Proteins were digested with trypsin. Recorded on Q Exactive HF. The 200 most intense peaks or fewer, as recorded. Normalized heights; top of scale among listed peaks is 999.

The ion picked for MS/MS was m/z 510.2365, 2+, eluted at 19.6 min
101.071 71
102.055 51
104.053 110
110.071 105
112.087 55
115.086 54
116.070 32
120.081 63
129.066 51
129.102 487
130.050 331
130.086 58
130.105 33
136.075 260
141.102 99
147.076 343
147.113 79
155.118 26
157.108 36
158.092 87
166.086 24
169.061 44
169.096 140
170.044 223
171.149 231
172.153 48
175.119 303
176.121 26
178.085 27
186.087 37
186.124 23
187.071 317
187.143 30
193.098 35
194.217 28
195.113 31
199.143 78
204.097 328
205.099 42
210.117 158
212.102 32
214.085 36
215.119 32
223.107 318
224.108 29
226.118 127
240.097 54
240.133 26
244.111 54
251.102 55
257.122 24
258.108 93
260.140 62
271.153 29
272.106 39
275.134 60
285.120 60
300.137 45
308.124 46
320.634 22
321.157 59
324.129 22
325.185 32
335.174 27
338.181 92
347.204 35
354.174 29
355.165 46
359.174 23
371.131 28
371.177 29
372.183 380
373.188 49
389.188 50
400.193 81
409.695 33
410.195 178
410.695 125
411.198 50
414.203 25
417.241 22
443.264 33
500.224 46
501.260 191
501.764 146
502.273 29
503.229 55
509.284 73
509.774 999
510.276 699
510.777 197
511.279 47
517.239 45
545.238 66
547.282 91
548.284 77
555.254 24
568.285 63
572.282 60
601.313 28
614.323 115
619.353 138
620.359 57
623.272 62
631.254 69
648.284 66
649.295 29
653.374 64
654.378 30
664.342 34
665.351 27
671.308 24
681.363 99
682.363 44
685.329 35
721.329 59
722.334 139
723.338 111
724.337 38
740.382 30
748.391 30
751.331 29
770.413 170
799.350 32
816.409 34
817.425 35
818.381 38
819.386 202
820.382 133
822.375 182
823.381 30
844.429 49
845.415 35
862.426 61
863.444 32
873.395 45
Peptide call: MKEQMPAGQ [very high]
Mods: none; Elemental formula: C41H70N12O14S2; Calculated mass: 1018.4576 Da; Intensity explained: 24%; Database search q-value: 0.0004; Order not shown by the fragments: M1-K2
Assigned peaks: 101.071 immonium Q; 102.055 immonium E; 104.053 immonium M; 129.066 y1-H2O; 130.050 y1-NH3; 147.076 y1; 186.087 y2-H2O; 187.071 y2-NH3; 204.097 y2; 205.099 y2 isotope; 226.118 int PAG; 257.122 y3-H2O; 258.108 y3-NH3; 260.140 b2; 275.134 y3; 300.137 int MPA; 354.174 y4-H2O; 355.165 y4-NH3; 371.177 b3-H2O; 372.183 y4; 373.188 y4 isotope; 389.188 b3; 500.224 b4-NH3; 503.229 y5; 517.239 b4; 631.254 b5-NH3; 648.284 b5; 799.350 b7-NH3; 873.395 b8